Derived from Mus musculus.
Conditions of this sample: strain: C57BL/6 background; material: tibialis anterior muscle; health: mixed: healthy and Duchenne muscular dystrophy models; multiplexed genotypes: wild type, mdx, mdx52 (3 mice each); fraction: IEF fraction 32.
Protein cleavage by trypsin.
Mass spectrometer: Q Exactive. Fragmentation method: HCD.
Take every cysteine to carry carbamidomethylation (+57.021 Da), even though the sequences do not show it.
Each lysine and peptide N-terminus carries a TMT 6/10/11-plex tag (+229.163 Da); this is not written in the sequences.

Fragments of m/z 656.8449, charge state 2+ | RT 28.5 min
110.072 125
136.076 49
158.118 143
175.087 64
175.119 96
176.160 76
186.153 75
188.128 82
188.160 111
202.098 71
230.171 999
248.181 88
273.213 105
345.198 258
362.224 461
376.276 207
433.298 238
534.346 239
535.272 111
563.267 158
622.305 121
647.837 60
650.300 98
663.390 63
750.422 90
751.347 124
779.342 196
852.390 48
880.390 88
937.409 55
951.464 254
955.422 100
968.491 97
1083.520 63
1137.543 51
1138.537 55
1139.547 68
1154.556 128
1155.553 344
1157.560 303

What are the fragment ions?
376.276 = y1 +K; 433.298 = y2 +G; 534.346 = y3 +T; 663.390 = y4 +E; 750.422 = y5 +S; 968.491 = y6 +W(+31.99); 345.198 = b1 +D; 563.267 = b2 +W(+31.99); 650.300 = b3 +S; 779.342 = b4 +E; 880.390 = b5 +T; 937.409 = b6 +G; 951.464 = y6-NH3; 535.272 = a2; 622.305 = a3; 751.347 = a4; 852.390 = a5; 647.837 = prec-H2O++; 230.171 = tag ion

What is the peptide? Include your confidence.
DW(+31.99)SETGK
Confidence: 0.90

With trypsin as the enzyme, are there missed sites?
None were missed.

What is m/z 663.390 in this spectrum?
Assignment for m/z 663.390: y4, i.e. the last 4 residues (ETGK), charge 1+.

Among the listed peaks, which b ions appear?
b1, b2, b3, b4, b5 and b6.

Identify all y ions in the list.
y1, y2, y3, y4, y5 and y6.